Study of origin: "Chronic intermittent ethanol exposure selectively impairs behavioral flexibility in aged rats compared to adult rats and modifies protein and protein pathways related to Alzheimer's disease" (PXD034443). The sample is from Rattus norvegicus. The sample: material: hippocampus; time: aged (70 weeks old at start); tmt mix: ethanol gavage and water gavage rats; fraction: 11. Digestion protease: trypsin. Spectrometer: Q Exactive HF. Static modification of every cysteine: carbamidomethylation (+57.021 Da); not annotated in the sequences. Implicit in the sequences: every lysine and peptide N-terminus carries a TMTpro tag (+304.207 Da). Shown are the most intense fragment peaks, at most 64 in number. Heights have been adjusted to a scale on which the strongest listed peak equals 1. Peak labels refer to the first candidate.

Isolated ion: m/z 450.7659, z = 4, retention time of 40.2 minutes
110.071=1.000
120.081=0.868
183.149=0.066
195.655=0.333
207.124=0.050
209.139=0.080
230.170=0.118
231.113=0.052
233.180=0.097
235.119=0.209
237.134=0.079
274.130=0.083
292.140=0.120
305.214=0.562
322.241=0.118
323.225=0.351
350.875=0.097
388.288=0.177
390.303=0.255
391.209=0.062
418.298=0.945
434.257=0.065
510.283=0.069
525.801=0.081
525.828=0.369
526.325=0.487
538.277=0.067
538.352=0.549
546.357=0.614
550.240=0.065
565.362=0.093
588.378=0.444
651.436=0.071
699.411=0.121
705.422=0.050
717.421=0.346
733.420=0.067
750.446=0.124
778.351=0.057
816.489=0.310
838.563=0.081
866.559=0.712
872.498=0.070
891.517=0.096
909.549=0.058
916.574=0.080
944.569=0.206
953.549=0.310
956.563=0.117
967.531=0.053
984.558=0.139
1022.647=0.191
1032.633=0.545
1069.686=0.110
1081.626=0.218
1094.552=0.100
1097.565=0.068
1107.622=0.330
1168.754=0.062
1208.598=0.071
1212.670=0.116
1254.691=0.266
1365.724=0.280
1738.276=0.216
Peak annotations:
ion	m/z
y2 +HK	588.378
y3 +E	717.421
y4 +V	816.489
y5 +H	953.549
y6++ +P	525.801
y6+++	350.875
y7 +G	1107.622
y8 +F	1254.691
b1 +I	418.298
b2 +Q	546.357
b4 +FG	750.446
b6 +PH	984.558
b8 +VE	1212.670
y3-H2O	699.411
y9-NH3	1365.724
b4-NH3	733.420
b6-NH3	967.531
a1	390.303
a6	956.563
internal-PH-CO	207.124
internal-HV-CO	209.139
internal-PH	235.119
internal-HV	237.134
internal-GPH	292.140
internal-GPHV	391.209
immonium H	110.071
immonium F	120.081
tag ion	305.214
Ranked matches: {"IQFGPHVEHK": "99%"}
Molecular formula: C71[13C]14H132N18[15N]4O20 | Precursor mass error: +0.3 ppm | Bond coverage: 8 of 9 | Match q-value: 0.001 | Protein match: Talin 2 (Tln2, D3ZA84) | Protein positions: 249-258 | Precursor neutral mass: 1799.034 Da | Termini: one end was not made by the enzyme